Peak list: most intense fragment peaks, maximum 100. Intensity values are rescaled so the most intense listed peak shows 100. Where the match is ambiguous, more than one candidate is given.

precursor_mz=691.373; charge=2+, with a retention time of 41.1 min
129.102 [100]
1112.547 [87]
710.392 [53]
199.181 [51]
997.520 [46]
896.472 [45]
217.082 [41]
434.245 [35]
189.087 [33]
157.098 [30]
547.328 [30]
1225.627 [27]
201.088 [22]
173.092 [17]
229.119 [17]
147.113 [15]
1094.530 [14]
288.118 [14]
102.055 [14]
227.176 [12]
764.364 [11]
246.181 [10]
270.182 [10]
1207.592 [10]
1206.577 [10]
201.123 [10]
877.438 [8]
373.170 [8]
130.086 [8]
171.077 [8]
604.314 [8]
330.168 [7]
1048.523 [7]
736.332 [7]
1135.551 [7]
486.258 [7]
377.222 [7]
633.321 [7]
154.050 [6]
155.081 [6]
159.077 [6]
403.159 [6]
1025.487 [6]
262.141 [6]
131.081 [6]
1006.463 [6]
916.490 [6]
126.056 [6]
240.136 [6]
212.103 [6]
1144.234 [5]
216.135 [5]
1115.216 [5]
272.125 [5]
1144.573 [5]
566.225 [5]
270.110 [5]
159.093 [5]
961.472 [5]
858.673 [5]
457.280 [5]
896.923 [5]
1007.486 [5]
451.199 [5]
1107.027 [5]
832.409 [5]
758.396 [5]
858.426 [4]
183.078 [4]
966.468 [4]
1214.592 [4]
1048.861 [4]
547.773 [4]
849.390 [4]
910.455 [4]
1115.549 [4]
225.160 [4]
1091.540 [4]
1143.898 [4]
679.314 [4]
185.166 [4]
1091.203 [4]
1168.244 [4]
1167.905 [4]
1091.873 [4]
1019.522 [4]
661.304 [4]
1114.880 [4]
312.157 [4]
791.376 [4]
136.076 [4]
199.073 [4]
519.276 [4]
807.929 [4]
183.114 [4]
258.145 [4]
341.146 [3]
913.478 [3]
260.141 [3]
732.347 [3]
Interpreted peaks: y(1) +K = 147.113; y(2) +V = 246.181; y(3) +M = 377.222; y(4) +G = 434.245; y(5) +L = 547.328; y(6) +Y = 710.392; y(7) +W = 896.472; y(8) +T = 997.520; y(9) +D = 1112.547; y(10) +I = 1225.627; b(2) +GV = 157.098; b(3) +I = 270.182; b(5) +DT = 486.258; y(1)-17 = 130.086; y(9)-18 = 1094.530; y(9)-18^2 = 547.773; y(10)-18^2 = 604.314; a(2) = 129.102; int DT-28 = 189.087; int DT-18 = 199.073; int ID-28 = 201.123; int DT = 217.082; int ID = 229.119; int IDT-18 = 312.157; int IDT = 330.168; int DTW = 403.159; int TWY = 451.199; int DTWY = 566.225; immonium Y = 136.076; immonium W = 159.093
Best hit: GVIDTWYLGMVK
Assignment confidence: fairly high
PTMs: none; Formula: C65H100N14O17S; Calculated monoisotopic mass: 1380.7112 Da; From protein: F420-non-reducing hydrogenase subunit alpha (vhuA, Q6LWL5); Protein positions: 217-228; Precursor neutral mass: 1380.731 Da; Order not fixed by the main ion series: G1-V2

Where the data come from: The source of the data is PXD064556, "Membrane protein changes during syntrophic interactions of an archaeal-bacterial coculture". The study covers Nitratidesulfovibrio vulgaris str. Hildenborough and Methanococcus maripaludis S2. The sample: treatment: monoculture; material: whole cells; medium: CCMA medium, anaerobic, 37 °C; time: stationary phase. Enzymatic digestion was performed using trypsin. Setup: Orbitrap Exploris 480, HCD.